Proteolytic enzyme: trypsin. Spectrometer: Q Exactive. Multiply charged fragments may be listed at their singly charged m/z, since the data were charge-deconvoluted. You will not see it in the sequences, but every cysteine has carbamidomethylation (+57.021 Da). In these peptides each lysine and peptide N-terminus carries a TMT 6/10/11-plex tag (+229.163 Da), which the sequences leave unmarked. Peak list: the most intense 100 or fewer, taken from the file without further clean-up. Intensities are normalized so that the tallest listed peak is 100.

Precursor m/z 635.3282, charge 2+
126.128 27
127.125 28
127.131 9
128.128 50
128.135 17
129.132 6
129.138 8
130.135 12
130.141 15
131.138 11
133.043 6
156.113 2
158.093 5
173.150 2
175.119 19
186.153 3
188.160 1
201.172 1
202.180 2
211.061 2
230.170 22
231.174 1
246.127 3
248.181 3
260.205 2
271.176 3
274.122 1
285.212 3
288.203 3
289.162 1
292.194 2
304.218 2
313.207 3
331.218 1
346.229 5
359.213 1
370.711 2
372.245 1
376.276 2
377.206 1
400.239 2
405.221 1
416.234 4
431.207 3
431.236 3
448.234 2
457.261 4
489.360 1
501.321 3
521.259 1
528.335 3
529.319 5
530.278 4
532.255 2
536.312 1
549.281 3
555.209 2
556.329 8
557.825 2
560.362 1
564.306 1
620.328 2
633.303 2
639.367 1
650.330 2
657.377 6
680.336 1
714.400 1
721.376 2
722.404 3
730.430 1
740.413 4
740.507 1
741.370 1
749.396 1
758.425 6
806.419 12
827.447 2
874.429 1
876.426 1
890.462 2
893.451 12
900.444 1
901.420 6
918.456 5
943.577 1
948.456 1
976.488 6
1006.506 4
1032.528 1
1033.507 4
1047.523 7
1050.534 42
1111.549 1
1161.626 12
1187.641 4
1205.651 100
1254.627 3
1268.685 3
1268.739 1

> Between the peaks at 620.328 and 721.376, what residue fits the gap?
For a gap of 101.048, the match is threonine (T), with residue mass 101.048.

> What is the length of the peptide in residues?
A total of 9 residues.

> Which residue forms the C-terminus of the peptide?
The residue is arginine (R).

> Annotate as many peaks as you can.
m/z 175.12: y_1 +R
m/z 288.20: y_2 +L
m/z 448.23: y_3 +C
m/z 549.28: y_4 +T
m/z 650.33: y_5 +T
m/z 749.40: y_6 +V
m/z 806.42: y_7 +G
m/z 893.45: y_8 +S
m/z 377.21: b_1 +M[+15.9949]
m/z 521.26: b_3 +SG
m/z 620.33: b_4 +V
m/z 721.38: b_5 +T
m/z 158.09: y_1-NH3
m/z 271.18: y_2-NH3
m/z 431.21: y_3-NH3
m/z 532.26: y_4-NH3
m/z 633.30: y_5-NH3
m/z 876.43: y_8-NH3
m/z 400.24: b_2-CH4SO
m/z 457.26: b_3-CH4SO
m/z 556.33: b_4-CH4SO
m/z 657.38: b_5-CH4SO
m/z 758.43: b_6-CH4SO
m/z 918.46: b_7-CH4SO
m/z 133.04: immonium C(cam)
m/z 230.17: whole tag
m/z 126.13: reporter ion
m/z 127.13: reporter ion
m/z 127.13: reporter ion
m/z 128.13: reporter ion
m/z 128.14: reporter ion
m/z 129.13: reporter ion
m/z 129.14: reporter ion
m/z 130.14: reporter ion
m/z 130.14: reporter ion
m/z 131.14: reporter ion
m/z 231.17: whole tag 13C

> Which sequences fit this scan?
1. M[+15.9949]SGVTTCLR, 0.99

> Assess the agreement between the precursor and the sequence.
The calculated m/z is 635.3283, so the error is -0.1 ppm.

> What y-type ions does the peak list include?
y1, y2, y3, y4, y5, y6, y7 and y8.

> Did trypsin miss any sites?
None.

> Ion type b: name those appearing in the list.
b1, b3, b4 and b5.